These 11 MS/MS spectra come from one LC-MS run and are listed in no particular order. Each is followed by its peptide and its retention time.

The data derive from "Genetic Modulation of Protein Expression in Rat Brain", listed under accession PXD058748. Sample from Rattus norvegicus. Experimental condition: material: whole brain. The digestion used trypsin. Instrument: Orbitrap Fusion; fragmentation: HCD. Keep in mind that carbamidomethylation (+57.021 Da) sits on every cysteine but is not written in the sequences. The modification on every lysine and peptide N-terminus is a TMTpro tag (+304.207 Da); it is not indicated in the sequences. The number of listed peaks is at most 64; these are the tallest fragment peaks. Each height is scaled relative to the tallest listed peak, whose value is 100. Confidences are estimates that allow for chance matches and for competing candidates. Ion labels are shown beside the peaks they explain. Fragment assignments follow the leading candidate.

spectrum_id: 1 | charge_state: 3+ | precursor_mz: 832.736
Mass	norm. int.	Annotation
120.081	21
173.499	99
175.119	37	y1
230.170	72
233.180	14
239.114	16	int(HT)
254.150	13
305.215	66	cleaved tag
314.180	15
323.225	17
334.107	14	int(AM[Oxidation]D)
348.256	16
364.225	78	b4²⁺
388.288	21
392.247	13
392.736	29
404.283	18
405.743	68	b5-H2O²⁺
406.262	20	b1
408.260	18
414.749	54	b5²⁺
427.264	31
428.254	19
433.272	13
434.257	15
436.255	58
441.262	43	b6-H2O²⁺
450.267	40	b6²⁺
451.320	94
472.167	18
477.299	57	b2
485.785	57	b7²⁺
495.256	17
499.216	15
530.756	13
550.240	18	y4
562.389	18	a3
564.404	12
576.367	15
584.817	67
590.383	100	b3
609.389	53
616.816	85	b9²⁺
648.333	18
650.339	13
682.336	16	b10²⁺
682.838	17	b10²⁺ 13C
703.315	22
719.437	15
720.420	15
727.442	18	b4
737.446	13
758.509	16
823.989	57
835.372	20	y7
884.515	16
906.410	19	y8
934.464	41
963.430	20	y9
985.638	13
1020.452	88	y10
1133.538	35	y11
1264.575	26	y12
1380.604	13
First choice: TAIHTAAM[Oxidation]DMLGGAGVESQCR 99%
RT (min): 58.2

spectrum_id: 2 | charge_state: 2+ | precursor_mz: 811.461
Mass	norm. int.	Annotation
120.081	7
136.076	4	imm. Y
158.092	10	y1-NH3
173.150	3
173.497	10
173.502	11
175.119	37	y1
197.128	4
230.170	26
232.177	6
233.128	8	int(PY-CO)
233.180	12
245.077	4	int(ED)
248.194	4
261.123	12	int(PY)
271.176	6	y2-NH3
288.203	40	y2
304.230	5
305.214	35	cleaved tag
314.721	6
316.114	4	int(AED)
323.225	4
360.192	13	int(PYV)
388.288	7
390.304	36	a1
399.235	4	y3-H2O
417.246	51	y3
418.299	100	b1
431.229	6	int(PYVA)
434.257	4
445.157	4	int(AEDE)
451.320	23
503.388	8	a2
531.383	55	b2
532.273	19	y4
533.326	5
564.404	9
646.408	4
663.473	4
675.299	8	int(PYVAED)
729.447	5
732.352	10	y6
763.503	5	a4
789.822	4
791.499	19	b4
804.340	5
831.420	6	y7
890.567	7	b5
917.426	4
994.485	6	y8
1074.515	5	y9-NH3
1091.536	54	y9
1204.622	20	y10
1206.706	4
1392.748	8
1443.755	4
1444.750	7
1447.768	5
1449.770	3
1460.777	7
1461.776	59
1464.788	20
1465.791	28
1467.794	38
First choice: LLPYVAEDELR 99%
RT (min): 88.8

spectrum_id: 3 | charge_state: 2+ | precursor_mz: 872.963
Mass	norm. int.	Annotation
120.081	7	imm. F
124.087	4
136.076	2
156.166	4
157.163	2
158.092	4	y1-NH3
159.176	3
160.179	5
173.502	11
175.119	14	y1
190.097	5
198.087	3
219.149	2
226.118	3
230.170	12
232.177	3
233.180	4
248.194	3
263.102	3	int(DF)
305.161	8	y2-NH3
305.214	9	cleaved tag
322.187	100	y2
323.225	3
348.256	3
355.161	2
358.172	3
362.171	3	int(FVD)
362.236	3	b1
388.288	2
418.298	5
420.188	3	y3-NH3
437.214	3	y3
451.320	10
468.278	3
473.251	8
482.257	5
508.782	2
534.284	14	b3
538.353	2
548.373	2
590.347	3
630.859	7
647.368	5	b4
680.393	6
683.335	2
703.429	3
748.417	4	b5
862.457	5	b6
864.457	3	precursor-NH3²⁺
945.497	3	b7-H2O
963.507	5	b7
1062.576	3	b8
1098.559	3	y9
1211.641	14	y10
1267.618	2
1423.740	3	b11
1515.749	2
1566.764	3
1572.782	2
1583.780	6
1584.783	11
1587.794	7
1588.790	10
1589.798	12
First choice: GGDLTNTVFVDFR 99%
RT (min): 86.9

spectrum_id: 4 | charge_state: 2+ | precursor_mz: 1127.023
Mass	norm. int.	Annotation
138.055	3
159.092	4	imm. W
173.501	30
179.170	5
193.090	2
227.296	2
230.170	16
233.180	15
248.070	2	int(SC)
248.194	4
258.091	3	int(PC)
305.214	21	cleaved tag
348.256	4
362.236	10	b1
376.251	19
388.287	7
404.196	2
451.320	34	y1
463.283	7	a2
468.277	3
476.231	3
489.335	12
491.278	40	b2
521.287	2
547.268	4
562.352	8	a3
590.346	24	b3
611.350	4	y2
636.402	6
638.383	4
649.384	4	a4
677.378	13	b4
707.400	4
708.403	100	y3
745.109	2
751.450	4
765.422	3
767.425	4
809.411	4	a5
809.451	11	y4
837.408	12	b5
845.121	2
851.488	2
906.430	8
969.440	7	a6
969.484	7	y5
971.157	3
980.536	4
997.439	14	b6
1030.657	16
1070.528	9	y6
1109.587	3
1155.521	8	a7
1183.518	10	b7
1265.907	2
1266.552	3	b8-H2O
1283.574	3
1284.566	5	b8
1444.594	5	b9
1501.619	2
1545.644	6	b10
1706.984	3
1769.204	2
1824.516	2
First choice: GEVSCCWTCTPCK 99%
RT (min): 48.6

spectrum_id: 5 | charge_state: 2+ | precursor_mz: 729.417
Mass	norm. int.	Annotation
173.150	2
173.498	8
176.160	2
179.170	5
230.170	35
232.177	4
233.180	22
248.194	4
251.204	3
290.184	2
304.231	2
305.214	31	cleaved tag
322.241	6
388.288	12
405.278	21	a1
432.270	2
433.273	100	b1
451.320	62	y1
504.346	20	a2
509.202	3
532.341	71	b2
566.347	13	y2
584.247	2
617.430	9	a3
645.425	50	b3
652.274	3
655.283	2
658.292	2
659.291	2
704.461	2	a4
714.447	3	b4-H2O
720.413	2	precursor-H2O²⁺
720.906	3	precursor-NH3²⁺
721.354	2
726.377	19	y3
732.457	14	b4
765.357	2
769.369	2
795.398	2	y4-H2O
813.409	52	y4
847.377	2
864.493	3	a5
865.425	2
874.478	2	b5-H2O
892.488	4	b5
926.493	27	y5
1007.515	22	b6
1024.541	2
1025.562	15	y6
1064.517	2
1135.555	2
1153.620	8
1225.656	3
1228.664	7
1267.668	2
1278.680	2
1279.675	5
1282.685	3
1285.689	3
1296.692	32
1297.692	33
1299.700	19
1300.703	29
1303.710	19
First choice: QVISCDK 99%
RT (min): 29.0

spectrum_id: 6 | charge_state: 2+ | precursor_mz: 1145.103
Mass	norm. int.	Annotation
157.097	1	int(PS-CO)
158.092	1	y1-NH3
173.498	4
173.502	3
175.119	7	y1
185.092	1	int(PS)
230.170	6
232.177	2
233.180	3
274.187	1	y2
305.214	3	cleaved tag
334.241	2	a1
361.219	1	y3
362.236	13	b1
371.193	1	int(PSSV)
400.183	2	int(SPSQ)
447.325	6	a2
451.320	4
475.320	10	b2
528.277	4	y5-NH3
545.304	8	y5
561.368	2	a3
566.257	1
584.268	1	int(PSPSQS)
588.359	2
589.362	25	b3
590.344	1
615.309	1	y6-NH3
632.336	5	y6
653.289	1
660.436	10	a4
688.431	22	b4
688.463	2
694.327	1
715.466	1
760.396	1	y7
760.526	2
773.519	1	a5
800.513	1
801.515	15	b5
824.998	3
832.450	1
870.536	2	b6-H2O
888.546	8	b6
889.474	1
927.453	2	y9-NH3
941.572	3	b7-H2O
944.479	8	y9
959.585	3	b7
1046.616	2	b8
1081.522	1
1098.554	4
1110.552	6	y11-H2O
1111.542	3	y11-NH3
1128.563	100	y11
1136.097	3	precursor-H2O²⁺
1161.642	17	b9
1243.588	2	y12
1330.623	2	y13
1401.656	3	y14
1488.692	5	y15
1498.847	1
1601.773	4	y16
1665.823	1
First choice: GLNVLSASDPSPSQSPSSVR 99%
RT (min): 56.3

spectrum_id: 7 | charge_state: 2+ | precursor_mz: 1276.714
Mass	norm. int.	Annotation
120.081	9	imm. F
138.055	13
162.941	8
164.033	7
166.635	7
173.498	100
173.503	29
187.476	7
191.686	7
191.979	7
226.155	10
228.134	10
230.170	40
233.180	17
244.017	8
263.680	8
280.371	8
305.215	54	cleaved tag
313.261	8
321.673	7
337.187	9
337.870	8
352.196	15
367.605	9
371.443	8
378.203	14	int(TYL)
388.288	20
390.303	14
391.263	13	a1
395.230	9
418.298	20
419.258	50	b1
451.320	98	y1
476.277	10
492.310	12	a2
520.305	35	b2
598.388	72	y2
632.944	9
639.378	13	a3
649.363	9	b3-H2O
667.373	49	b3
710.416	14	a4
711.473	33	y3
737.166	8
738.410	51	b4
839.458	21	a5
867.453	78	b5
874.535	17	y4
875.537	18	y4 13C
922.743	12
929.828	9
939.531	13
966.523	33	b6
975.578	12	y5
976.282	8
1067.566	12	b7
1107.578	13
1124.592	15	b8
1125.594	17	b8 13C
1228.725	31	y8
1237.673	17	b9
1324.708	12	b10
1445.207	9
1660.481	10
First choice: NTFAEVTGLSPGVTYLFK 99%
RT (min): 96.6

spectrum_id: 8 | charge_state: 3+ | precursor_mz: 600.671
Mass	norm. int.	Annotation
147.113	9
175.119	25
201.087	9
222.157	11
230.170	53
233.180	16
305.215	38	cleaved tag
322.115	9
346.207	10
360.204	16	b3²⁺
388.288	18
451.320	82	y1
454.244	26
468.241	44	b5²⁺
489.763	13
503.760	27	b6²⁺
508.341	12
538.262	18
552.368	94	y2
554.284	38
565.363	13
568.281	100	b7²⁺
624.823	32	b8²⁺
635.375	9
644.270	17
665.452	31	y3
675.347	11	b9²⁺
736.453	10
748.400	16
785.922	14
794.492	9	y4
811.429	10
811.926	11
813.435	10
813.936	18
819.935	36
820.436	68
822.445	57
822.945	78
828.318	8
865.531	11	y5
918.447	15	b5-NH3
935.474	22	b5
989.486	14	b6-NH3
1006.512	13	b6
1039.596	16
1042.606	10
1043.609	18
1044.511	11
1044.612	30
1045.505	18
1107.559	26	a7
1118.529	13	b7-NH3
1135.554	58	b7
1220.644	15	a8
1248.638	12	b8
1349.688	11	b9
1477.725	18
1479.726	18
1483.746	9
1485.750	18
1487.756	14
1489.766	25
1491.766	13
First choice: REESEAELTK 99%
RT (min): 24.3

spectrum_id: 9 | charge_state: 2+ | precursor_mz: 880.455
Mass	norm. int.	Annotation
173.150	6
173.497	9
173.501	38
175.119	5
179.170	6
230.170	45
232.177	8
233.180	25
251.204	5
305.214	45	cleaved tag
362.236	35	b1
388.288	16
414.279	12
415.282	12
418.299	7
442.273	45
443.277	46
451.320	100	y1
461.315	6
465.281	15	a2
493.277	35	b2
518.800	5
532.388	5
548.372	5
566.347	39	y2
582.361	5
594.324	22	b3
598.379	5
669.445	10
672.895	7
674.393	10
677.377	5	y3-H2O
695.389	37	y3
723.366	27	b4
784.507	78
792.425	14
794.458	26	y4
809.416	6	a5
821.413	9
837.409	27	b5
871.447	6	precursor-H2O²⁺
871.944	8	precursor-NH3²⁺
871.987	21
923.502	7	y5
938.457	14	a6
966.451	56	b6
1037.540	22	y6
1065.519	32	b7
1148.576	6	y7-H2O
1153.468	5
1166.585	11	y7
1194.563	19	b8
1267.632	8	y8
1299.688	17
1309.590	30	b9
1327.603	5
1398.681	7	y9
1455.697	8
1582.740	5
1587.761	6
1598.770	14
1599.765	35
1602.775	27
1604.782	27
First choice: GMTENEVEDK 99%
RT (min): 31.5

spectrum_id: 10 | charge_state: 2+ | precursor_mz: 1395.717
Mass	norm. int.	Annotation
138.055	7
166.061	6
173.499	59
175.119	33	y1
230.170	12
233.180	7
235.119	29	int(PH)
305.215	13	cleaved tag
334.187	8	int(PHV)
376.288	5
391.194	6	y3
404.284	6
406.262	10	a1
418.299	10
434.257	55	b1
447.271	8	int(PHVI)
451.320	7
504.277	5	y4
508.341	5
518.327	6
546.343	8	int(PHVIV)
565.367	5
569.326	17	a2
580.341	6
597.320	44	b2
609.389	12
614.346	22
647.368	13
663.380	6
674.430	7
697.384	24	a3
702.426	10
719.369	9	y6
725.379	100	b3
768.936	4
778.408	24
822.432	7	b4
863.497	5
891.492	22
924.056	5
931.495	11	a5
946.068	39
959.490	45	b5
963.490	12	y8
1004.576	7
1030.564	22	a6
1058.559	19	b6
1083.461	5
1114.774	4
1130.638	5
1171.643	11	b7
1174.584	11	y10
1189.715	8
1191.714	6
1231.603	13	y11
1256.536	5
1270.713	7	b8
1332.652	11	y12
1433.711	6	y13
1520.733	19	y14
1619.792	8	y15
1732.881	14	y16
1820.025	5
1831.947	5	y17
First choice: EYQPHVIVSTTGPNPFNTLTDR 99%
RT (min): 80.0

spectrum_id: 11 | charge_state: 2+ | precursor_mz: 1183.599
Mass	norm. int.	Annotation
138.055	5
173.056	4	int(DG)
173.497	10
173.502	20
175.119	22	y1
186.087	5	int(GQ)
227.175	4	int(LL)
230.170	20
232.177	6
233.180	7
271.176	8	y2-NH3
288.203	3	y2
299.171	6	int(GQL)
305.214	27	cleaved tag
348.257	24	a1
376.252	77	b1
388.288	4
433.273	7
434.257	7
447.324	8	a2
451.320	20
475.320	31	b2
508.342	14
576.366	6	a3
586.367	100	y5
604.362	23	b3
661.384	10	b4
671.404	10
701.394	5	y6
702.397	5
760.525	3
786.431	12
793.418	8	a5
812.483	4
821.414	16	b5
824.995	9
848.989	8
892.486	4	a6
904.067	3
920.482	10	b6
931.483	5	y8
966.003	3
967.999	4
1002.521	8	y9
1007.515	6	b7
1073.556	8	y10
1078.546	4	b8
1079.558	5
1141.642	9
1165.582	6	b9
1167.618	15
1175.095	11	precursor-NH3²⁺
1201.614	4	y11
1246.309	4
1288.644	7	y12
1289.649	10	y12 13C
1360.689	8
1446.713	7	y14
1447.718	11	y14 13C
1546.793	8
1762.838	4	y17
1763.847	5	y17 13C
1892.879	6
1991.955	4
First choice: AVEGCVSASQAATEDGQLLR 99%
RT (min): 55.9